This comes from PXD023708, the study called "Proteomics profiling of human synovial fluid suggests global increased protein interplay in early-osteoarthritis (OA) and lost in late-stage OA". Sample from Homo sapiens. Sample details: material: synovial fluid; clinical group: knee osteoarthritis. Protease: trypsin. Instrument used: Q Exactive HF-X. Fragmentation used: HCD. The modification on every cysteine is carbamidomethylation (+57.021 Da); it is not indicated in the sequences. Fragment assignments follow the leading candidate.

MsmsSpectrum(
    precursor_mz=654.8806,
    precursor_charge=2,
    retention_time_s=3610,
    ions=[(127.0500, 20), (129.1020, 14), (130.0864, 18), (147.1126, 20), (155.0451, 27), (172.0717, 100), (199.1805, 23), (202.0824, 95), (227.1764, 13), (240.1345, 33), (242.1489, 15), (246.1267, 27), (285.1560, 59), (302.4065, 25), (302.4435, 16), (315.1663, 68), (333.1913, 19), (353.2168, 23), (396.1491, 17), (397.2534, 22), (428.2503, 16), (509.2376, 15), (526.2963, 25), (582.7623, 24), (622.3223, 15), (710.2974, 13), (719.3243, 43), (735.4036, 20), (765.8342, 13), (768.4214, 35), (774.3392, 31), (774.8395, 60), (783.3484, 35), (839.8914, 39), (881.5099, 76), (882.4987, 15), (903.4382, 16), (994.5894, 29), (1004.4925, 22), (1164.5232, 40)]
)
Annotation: {"129.1020": "y_1-H2O+", "130.0864": "y_1-NH3+", "147.1126": "y_1+", "202.0824": "b_2+", "315.1663": "b_3+", "396.1491": "int EEH", "397.2534": "y_3+", "428.2503": "b_4+", "509.2376": "int LEEH", "526.2963": "y_4+", "768.4214": "y_6+", "881.5099": "y_7+", "994.5894": "y_8+"}
Proposed peptide: SNLIILEEHLK (99%)
Monoisotopic mass: 1307.7449 Da | Precursor mass error: +1.3 ppm | Bond coverage: 7 of 10 | Neutral mass: 1307.747 Da | Peptide ends: one end was not made by the enzyme | Residues the ladder does not order: S1-N2, L6-E7, H9-L10